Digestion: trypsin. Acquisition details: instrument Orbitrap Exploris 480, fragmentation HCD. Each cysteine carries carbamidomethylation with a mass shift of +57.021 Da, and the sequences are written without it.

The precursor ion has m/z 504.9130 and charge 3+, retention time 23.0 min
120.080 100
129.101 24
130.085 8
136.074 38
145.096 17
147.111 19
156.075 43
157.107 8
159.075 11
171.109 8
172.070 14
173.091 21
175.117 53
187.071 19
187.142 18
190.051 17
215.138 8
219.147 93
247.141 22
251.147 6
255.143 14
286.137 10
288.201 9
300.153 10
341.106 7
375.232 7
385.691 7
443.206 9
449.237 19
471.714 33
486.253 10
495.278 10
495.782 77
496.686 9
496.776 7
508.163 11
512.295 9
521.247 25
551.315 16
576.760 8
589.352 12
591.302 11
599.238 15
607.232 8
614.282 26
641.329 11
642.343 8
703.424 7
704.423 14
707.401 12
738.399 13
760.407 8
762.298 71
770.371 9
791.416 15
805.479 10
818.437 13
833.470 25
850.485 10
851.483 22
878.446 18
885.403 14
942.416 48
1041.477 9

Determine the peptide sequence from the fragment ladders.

The neutral mass calculated from the precursor m/z 504.9130 and charge 3+ is 1511.717 Da.

The y ions, taken from the C-terminus, build up from water plus a proton (19.018):
y1 175.117: +156.099 = R
y2 288.201: +113.084 = L/I
y3 375.232: +87.031 = S
y4 512.295: +137.063 = H
y5 641.329: +129.034 = E
y6 770.371: +129.042 = E
y7 885.403: +115.032 = perhaps D
y8 942.416: +57.013 = G
y9 1041.477: +99.061 = V
From the end of the y ladder to the whole peptide (MH+): 471.25 = a gap of unknown composition

The steps fix <gap 471.25>VG<gap 115.032>EEHSLR, where a mass stands for residues that they leave open. Read L as L or I.

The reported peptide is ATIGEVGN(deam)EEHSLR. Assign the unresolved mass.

ATIGE weighs 471.233, for the gap of 471.25.
N(deam) weighs 115.027, for the gap of 115.032.
The peptide's calculated mass is 1511.722 Da.

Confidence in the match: confident, 99%
Peak labels:
175.117 y1
288.201 y2
375.232 y3
512.295 y4
641.329 y5
770.371 y6
385.691 y6^2
885.403 y7
443.206 y7^2
942.416 y8
471.714 y8^2
1041.477 y9
521.247 y9^2
614.282 y11^2
173.091 b2
157.107 y1-H2O
576.760 y10-H2O^2
145.096 a2
286.137 int GEV
300.153 int IGE